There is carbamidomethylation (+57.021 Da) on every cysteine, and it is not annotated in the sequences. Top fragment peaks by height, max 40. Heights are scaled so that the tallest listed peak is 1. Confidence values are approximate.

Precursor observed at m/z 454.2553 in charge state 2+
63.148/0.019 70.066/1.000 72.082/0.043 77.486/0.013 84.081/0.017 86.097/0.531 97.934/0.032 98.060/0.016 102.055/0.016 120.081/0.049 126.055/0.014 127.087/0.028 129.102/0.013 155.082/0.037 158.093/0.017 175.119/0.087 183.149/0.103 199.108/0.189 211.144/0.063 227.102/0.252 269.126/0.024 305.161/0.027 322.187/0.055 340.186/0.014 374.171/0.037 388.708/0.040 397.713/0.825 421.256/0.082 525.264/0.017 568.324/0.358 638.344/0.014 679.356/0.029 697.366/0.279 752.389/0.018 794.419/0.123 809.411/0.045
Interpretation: LPEFVFR
How sure: 98%
Molecular formula: C45H66N10O10; Theoretical neutral mass: 906.4963 Da; Precursor mass error: -0.3 ppm; Matched intensity: 93%; Precursor neutral mass: 906.496 Da; Stretches of unproven order: none
Marked peaks: {"175.119": "y1", "322.187": "y2", "421.256": "y3", "568.324": "y4", "697.366": "y5", "794.419": "y6", "397.713": "y6++", "211.144": "b2", "340.186": "b3", "158.093": "y1-NH3", "305.161": "y2-NH3", "679.356": "y5-H2O", "388.708": "y6-H2O++", "183.149": "a2", "199.108": "internal PE-CO", "227.102": "internal PE", "374.171": "internal PEF", "70.066": "imm P", "72.082": "imm V", "86.097": "imm L/I", "102.055": "imm E", "120.081": "imm F"}

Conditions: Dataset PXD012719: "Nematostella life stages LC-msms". Sample organism: Nematostella vectensis. Protein cleavage by trypsin. How were the spectra acquired? On Q Exactive, using HCD.